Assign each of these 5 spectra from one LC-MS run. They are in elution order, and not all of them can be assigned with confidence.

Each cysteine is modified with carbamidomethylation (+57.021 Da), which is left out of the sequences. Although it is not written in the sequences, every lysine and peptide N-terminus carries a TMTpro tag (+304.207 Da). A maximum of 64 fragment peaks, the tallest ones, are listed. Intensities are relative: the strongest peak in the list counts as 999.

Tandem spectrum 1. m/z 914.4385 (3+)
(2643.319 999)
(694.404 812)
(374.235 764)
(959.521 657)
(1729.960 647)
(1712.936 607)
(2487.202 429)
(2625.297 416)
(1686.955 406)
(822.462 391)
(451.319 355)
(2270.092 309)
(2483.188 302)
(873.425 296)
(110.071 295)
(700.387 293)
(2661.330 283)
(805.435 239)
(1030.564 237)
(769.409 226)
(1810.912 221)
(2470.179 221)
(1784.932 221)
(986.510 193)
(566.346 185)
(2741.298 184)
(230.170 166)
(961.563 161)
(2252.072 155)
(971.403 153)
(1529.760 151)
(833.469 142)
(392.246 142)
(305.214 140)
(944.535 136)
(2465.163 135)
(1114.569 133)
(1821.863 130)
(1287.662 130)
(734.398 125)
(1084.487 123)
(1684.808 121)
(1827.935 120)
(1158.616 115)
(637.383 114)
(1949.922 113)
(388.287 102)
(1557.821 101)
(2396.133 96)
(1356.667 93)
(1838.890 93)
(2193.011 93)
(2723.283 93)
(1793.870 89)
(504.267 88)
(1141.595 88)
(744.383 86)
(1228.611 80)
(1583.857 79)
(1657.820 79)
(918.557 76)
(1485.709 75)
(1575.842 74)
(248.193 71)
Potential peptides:
#1 S(+79.97)PGSEEIQNQEQAHQGADK [more likely than not, 65%]
#2 SPGS(+79.97)EEIQNQEQAHQGADK [less likely, 30%]
Localization is not certain.
From protein: Synaptotagmin-like protein 5 (Sytl5, Q812E4)
Species: Rattus norvegicus
Assignments under the best match:
(2643.319 999) ?
(694.404 812) y4
(374.235 764) ?
(959.521 657) y6
(1729.960 647) ?
(1712.936 607) ?
(2487.202 429) ?
(2625.297 416) ?
(1686.955 406) ?
(822.462 391) y5
(451.319 355) y1
(2270.092 309) y18
(2483.188 302) ?
(873.425 296) b6-98
(110.071 295) imm. H
(700.387 293) ?
(2661.330 283) ?
(805.435 239) y5-17
(1030.564 237) y7
(769.409 226) ?
(1810.912 221) ?
(2470.179 221) ?
(1784.932 221) ?
(986.510 193) b7-98
(566.346 185) y2
(2741.298 184) precursor
(230.170 166) ?
(961.563 161) ?
(2252.072 155) y18-18
(971.403 153) b6
(1529.760 151) y11
(833.469 142) ?
(392.246 142) ?
(305.214 140) intact tag
(944.535 136) ?
(2465.163 135) ?
(1114.569 133) b8-98
(1821.863 130) b14-98
(1287.662 130) y9
(734.398 125) ?
(1084.487 123) b7
(1684.808 121) b13-98
(1827.935 120) ?
(1158.616 115) y8
(637.383 114) y3
(1949.922 113) b15-98
(388.287 102) ?
(1557.821 101) ?
(2396.133 96) ?
(1356.667 93) b10-98
(1838.890 93) ?
(2193.011 93) b18-98
(2723.283 93) ?
(1793.870 89) ?
(504.267 88) ?
(1141.595 88) y8-17
(744.383 86) b5-98
(1228.611 80) b9-98
(1583.857 79) ?
(1657.820 79) y12
(918.557 76) ?
(1485.709 75) b11-98
(1575.842 74) ?
(248.193 71) ?

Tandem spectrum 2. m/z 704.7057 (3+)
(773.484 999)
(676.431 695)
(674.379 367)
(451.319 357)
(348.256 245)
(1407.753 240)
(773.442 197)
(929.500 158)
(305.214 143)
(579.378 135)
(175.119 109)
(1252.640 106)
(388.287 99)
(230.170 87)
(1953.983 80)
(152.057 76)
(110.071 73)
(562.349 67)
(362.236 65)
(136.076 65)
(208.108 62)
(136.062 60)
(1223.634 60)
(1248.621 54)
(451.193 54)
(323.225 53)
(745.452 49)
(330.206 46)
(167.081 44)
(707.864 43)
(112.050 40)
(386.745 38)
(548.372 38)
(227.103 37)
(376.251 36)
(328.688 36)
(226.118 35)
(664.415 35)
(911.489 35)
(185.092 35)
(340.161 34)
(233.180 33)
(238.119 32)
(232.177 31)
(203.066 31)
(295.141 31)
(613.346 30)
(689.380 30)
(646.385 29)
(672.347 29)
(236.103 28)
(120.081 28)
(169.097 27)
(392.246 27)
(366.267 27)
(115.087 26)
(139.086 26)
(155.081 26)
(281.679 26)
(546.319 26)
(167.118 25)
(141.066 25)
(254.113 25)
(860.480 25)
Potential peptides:
#1 GPSQVSS(+79.97)PSQPPQK [highly likely, 90%]
#2 GPSQVSSPS(+79.97)QPPQK [less likely, 5%]
Localization is not certain.
Chemical formula: C76[13C]14H149N20[15N]4O31P
Share of listed intensity explained: 59%
From protein: F-actin monooxygenase (Mical3, A0A8I6A4K7)
Species: Rattus norvegicus
Assignments under the best match:
(773.484 999) y4
(676.431 695) y3
(674.379 367) b4
(451.319 357) y1
(348.256 245) ?
(1407.753 240) ?
(773.442 197) b5
(929.500 158) b7-98
(305.214 143) intact tag
(579.378 135) y2
(175.119 109) ?
(1252.640 106) ?
(388.287 99) ?
(230.170 87) ?
(1953.983 80) ?
(152.057 76) ?
(110.071 73) ?
(562.349 67) y2-17
(362.236 65) b1
(136.076 65) ?
(208.108 62) ?
(136.062 60) ?
(1223.634 60) ?
(1248.621 54) ?
(451.193 54) ?
(323.225 53) ?
(745.452 49) a5
(330.206 46) y3-17^2+
(167.081 44) int PS-18
(707.864 43) ?
(112.050 40) ?
(386.745 38) ?
(548.372 38) ?
(227.103 37) ?
(376.251 36) ?
(328.688 36) ?
(226.118 35) int QP
(664.415 35) ?
(911.489 35) ?
(185.092 35) int PS
(340.161 34) ?
(233.180 33) ?
(238.119 32) ?
(232.177 31) ?
(203.066 31) ?
(295.141 31) ?
(613.346 30) ?
(689.380 30) ?
(646.385 29) a4
(672.347 29) ?
(236.103 28) ?
(120.081 28) ?
(169.097 27) ?
(392.246 27) ?
(366.267 27) ?
(115.087 26) ?
(139.086 26) ?
(155.081 26) ?
(281.679 26) y2-17^2+
(546.319 26) b3
(167.118 25) ?
(141.066 25) ?
(254.113 25) ?
(860.480 25) b6

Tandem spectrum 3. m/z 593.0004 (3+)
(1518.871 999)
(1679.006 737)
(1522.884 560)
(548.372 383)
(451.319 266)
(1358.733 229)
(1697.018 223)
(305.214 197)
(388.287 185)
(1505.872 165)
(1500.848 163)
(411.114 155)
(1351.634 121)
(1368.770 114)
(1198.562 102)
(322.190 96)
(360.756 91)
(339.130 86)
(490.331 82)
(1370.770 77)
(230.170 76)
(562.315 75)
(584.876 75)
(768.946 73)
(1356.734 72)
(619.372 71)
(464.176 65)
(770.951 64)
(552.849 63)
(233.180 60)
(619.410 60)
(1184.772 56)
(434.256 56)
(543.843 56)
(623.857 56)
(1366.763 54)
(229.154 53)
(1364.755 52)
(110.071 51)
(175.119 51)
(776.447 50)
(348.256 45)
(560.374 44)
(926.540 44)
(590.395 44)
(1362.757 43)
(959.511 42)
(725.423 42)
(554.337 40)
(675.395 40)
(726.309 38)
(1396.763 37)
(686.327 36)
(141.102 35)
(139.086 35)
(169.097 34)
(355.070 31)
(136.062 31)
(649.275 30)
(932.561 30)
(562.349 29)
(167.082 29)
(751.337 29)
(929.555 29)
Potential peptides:
#1 EQLTNS(+79.97)IRK [highly likely, 85%]
Chemical formula: C61[13C]14H132N17[15N]4O25P
Share of listed intensity explained: 12%
From protein: Afadin- and alpha-actinin-binding protein (Ssx2ip, Q8CGZ2)
Species: Rattus norvegicus
Assignments:
(1518.871 999) ?
(1679.006 737) ?
(1522.884 560) ?
(548.372 383) ?
(451.319 266) y1
(1358.733 229) ?
(1697.018 223) ?
(305.214 197) intact tag
(388.287 185) ?
(1505.872 165) ?
(1500.848 163) ?
(411.114 155) ?
(1351.634 121) ?
(1368.770 114) ?
(1198.562 102) ?
(322.190 96) ?
(360.756 91) y3^2+
(339.130 86) ?
(490.331 82) ?
(1370.770 77) ?
(230.170 76) ?
(562.315 75) b2
(584.876 75) ?
(768.946 73) ?
(1356.734 72) ?
(619.372 71) ?
(464.176 65) ?
(770.951 64) ?
(552.849 63) ?
(233.180 60) ?
(619.410 60) ?
(1184.772 56) ?
(434.256 56) b1
(543.843 56) ?
(623.857 56) ?
(1366.763 54) ?
(229.154 53) ?
(1364.755 52) ?
(110.071 51) ?
(175.119 51) ?
(776.447 50) b4
(348.256 45) ?
(560.374 44) ?
(926.540 44) ?
(590.395 44) y2-17
(1362.757 43) ?
(959.511 42) b6-98
(725.423 42) ?
(554.337 40) ?
(675.395 40) b3
(726.309 38) ?
(1396.763 37) ?
(686.327 36) ?
(141.102 35) ?
(139.086 35) ?
(169.097 34) ?
(355.070 31) ?
(136.062 31) ?
(649.275 30) ?
(932.561 30) ?
(562.349 29) ?
(167.082 29) ?
(751.337 29) ?
(929.555 29) ?

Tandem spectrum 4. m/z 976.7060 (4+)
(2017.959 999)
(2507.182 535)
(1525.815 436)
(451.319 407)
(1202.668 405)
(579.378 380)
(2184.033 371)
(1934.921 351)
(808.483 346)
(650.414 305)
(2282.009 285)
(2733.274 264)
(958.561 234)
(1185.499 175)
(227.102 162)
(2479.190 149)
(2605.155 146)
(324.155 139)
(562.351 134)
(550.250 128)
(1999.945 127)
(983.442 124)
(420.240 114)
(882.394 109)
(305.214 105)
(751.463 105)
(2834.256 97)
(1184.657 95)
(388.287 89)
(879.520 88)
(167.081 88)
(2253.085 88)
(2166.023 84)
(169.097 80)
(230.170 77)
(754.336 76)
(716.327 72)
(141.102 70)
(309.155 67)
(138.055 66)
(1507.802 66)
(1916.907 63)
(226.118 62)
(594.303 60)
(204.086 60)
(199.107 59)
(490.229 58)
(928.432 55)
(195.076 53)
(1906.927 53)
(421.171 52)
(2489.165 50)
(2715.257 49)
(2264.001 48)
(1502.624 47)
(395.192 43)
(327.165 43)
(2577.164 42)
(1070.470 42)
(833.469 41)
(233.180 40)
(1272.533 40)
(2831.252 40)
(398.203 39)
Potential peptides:
#1 DSSCQTSNSTEKT(+79.97)PS(+79.97)PPEPEPAGTAQK [about even, 40%]
#2 DSSCQTSNS(+79.97)TEKTPS(+79.97)PPEPEPAGTAQK [less likely, 25%]
#3 DSSCQTSNS(+79.97)TEKT(+79.97)PSPPEPEPAGTAQK [less likely, 15%]
#4 DSSCQTSNST(+79.97)EKTPS(+79.97)PPEPEPAGTAQK [less likely, 10%]
Localization is not certain.
From protein: Breast carcinoma-amplified sequence 1 homolog (Bcas1, Q3ZB98)
Species: Rattus norvegicus
Assignments under the best match:
(2017.959 999) ?
(2507.182 535) ?
(1525.815 436) y12
(451.319 407) y1
(1202.668 405) y9
(579.378 380) y2
(2184.033 371) ?
(1934.921 351) ?
(808.483 346) y5
(650.414 305) y3
(2282.009 285) ?
(2733.274 264) ?
(958.561 234) y7-18
(1185.499 175) ?
(227.102 162) ?
(2479.190 149) ?
(2605.155 146) ?
(324.155 139) int PPE
(562.351 134) y2-17
(550.250 128) int PPEPE
(1999.945 127) ?
(983.442 124) b6
(420.240 114) b1
(882.394 109) b5
(305.214 105) intact tag
(751.463 105) y4
(2834.256 97) ?
(1184.657 95) y9-18
(388.287 89) ?
(879.520 88) y6
(167.081 88) ?
(2253.085 88) ?
(2166.023 84) ?
(169.097 80) ?
(230.170 77) ?
(754.336 76) b4
(716.327 72) ?
(141.102 70) ?
(309.155 67) ?
(138.055 66) ?
(1507.802 66) y12-18
(1916.907 63) b12-17
(226.118 62) int PAG
(594.303 60) b3
(204.086 60) ?
(199.107 59) ?
(490.229 58) ?
(928.432 55) ?
(195.076 53) ?
(1906.927 53) ?
(421.171 52) ?
(2489.165 50) ?
(2715.257 49) ?
(2264.001 48) ?
(1502.624 47) ?
(395.192 43) int PEPA
(327.165 43) int PAGT
(2577.164 42) ?
(1070.470 42) b7
(833.469 41) ?
(233.180 40) ?
(1272.533 40) ?
(2831.252 40) ?
(398.203 39) int PAGTA

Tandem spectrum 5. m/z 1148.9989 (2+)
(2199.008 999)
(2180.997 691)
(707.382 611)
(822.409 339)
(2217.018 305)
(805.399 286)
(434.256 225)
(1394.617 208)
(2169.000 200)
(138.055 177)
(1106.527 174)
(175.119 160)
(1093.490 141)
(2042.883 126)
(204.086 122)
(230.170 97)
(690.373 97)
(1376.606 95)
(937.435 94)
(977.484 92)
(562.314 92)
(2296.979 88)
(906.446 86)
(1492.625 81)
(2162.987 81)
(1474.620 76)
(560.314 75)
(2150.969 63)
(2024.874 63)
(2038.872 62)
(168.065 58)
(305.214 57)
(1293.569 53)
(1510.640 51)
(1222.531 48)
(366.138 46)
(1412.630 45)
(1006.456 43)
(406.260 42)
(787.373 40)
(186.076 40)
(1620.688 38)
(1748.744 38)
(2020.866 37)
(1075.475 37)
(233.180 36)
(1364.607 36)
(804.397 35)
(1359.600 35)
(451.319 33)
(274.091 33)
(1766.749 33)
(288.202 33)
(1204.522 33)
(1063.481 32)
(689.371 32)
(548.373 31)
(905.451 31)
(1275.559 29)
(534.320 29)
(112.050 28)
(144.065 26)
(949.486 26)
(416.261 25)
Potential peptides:
#1 EQQDTAESS(+79.97)DDFGSQLR [highly likely, 95%]
Chemical formula: C84[13C]7H143N24[15N]2O41P
Share of listed intensity explained: 45%
From protein: Protein bassoon (Bsn, O88778)
Species: Rattus norvegicus
Assignments:
(2199.008 999) ?
(2180.997 691) ?
(707.382 611) y6
(822.409 339) y7
(2217.018 305) ?
(805.399 286) b4
(434.256 225) b1
(1394.617 208) y13-98
(2169.000 200) ?
(138.055 177) ?
(1106.527 174) b7
(175.119 160) y1
(1093.490 141) y10-98
(2042.883 126) ?
(204.086 122) ?
(230.170 97) ?
(690.373 97) b3
(1376.606 95) ?
(937.435 94) y8
(977.484 92) b6
(562.314 92) b2
(2296.979 88) precursor
(906.446 86) b5
(1492.625 81) b11-98
(2162.987 81) ?
(1474.620 76) ?
(560.314 75) y5
(2150.969 63) ?
(2024.874 63) ?
(2038.872 62) ?
(168.065 58) ?
(305.214 57) intact tag
(1293.569 53) y12-98
(1510.640 51) ?
(1222.531 48) y11-98
(366.138 46) ?
(1412.630 45) ?
(1006.456 43) y9-98
(406.260 42) a1
(787.373 40) ?
(186.076 40) ?
(1620.688 38) ?
(1748.744 38) ?
(2020.866 37) ?
(1075.475 37) ?
(233.180 36) ?
(1364.607 36) ?
(804.397 35) y7-18
(1359.600 35) ?
(451.319 33) ?
(274.091 33) ?
(1766.749 33) ?
(288.202 33) y2
(1204.522 33) ?
(1063.481 32) ?
(689.371 32) y6-18
(548.373 31) ?
(905.451 31) ?
(1275.559 29) ?
(534.320 29) a2
(112.050 28) ?
(144.065 26) ?
(949.486 26) a6
(416.261 25) y3

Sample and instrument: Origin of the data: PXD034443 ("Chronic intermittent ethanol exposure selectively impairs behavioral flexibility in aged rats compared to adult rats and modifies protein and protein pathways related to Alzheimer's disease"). Species of origin: Rattus norvegicus. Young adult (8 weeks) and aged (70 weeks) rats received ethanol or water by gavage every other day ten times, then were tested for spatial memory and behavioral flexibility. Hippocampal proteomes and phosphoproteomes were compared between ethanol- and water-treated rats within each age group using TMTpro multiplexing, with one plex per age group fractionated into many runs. Sample details: material: hippocampus; time: aged (70 weeks old at start); extract: phosphopeptide enrichment; tmt mix: ethanol gavage and water gavage rats; fraction: 11. Digestion protease: trypsin. Instrument | Q Exactive HF.